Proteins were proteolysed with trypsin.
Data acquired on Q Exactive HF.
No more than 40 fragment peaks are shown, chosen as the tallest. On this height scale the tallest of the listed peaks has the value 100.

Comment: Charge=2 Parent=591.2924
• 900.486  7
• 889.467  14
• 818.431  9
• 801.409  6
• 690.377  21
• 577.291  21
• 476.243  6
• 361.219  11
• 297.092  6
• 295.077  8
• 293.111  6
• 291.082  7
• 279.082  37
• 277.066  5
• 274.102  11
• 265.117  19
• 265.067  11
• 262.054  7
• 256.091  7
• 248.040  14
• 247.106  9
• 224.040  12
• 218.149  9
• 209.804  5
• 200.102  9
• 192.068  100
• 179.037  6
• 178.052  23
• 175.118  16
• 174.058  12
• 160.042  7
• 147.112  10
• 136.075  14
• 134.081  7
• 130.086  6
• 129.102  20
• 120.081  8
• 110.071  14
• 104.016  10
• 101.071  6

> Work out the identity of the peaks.
y1 +R 175.118 | y3 +VS 361.219 | y4 +D 476.243 | y5 +T 577.291 | y6 +L 690.377 | y7 +Q 818.431 | y8 +A 889.467 | b2 +EY 293.111 | y7-NH3 801.409 | a2 265.117 | Q immonium 101.071 | Y immonium 136.075

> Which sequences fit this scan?
EYAQLTDVSR
How sure: 0.99

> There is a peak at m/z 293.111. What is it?
m/z: 293.111 | Ion: b2 | Description: the first 2 residues (EY), charge 1+

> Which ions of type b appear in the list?
b2.